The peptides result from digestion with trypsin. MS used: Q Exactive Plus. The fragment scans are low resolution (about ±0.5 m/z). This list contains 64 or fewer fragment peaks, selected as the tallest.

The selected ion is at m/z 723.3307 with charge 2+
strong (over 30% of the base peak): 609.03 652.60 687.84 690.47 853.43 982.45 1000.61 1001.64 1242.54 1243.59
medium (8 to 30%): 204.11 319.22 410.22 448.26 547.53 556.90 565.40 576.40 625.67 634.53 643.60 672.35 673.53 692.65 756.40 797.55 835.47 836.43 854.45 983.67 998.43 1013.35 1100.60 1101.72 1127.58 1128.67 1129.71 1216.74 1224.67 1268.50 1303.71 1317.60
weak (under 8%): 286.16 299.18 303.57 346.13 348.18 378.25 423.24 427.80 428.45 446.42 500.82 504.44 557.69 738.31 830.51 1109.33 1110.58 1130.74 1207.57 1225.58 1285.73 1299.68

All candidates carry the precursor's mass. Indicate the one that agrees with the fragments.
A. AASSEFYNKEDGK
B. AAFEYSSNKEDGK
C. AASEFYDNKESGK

A: AASSEFYNKEDGK.

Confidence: 99%
Explained peaks:
y2: 204.11
y3: 319.22
y4: 448.26
y5: 576.40
y6: 690.47
y7: 853.43
y8: 1000.61
y8 2+: 500.82
y9: 1129.71
y10: 1216.74
y10 2+: 609.03
y11: 1303.71
y11 2+: 652.60
y12 2+: 687.84
b5: 446.42
b7: 756.40
b9: 998.43
b10: 1127.58
b11: 1242.54
b12: 1299.68
y6-H2O: 672.35
y7-H2O: 835.47
y11-H2O: 1285.73
y11-H2O 2+: 643.60
b4-H2O: 299.18
b5-H2O: 428.45
b7-H2O: 738.31
b11-H2O: 1224.67
y9 2+ or a6: 565.40
y7-H2O M+1: 836.43
y7 M+1: 854.45
y8 M+1: 1001.64
b10 M+1: 1128.67
y9 M+1: 1130.74
b11 M+1: 1243.59